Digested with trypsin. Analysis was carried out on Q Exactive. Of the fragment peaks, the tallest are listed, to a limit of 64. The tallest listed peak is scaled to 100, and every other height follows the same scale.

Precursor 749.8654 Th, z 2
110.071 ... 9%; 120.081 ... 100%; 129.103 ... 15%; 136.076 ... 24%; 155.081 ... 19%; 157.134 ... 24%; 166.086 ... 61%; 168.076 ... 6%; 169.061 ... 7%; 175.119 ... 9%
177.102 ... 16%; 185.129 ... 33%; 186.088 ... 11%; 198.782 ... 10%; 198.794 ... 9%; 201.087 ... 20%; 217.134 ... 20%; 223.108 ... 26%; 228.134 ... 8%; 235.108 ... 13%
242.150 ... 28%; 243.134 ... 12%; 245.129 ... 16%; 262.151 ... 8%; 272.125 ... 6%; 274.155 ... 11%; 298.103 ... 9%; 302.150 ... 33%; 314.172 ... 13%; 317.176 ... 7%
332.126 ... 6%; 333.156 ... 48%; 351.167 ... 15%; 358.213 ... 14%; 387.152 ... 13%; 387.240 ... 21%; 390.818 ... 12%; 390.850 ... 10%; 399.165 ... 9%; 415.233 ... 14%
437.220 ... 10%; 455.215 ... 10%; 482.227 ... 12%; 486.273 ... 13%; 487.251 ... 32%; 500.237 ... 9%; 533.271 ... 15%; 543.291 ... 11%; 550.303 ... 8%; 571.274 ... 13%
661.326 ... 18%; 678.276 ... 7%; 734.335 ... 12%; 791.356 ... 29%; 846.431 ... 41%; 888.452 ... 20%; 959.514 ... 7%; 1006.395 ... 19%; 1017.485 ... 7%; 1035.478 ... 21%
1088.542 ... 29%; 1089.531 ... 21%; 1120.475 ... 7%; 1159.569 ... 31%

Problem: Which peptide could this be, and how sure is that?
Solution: LAEADAYGPFLQGF
Match confidence: firm, 99%
Competing matches: nothing close

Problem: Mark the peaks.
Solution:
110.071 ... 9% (?); 120.081 ... 100% (imm. F); 129.103 ... 15% (?); 136.076 ... 24% (imm. Y); 155.081 ... 19% (?); 157.134 ... 24% (a2+); 166.086 ... 61% (y1+); 168.076 ... 6% (?); 169.061 ... 7% (?); 175.119 ... 9% (?)
177.102 ... 16% (?); 185.129 ... 33% (b2+); 186.088 ... 11% (?); 198.782 ... 10% (?); 198.794 ... 9% (?); 201.087 ... 20% (?); 217.134 ... 20% (?); 223.108 ... 26% (y2+); 228.134 ... 8% (?); 235.108 ... 13% (?)
242.150 ... 28% (?); 243.134 ... 12% (?); 245.129 ... 16% (?); 262.151 ... 8% (?); 272.125 ... 6% (internal-AEA); 274.155 ... 11% (?); 298.103 ... 9% (?); 302.150 ... 33% (internal-GPF); 314.172 ... 13% (b3+); 317.176 ... 7% (?)
332.126 ... 6% (?); 333.156 ... 48% (y3-H2O+); 351.167 ... 15% (y3+); 358.213 ... 14% (internal-PFL); 387.152 ... 13% (internal-AEAD); 387.240 ... 21% (?); 390.818 ... 12% (?); 390.850 ... 10% (?); 399.165 ... 9% (?); 415.233 ... 14% (internal-GPFL)
437.220 ... 10% (?); 455.215 ... 10% (?); 482.227 ... 12% (b5-H2O+); 486.273 ... 13% (internal-PFLQ); 487.251 ... 32% (?); 500.237 ... 9% (b5+); 533.271 ... 15% (?); 543.291 ... 11% (internal-PFLQG); 550.303 ... 8% (?); 571.274 ... 13% (b6+)
661.326 ... 18% (?); 678.276 ... 7% (?); 734.335 ... 12% (b7+); 791.356 ... 29% (b8+); 846.431 ... 41% (?); 888.452 ... 20% (?); 959.514 ... 7% (?); 1006.395 ... 19% (?); 1017.485 ... 7% (?); 1035.478 ... 21% (b10+)
1088.542 ... 29% (?); 1089.531 ... 21% (?); 1120.475 ... 7% (?); 1159.569 ... 31% (?)

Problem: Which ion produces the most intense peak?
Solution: m/z 120.081 is assigned as imm. F, that is, the immonium ion of phenylalanine.

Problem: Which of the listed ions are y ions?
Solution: y1, y2 and y3.

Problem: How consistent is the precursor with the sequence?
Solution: We calculate m/z 749.8643, so the error is +1.5 ppm.

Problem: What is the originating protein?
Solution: Phosphate acetyltransferase (pta, A0A0B7GS72, Treponema phagedenis), residues 292 to 305.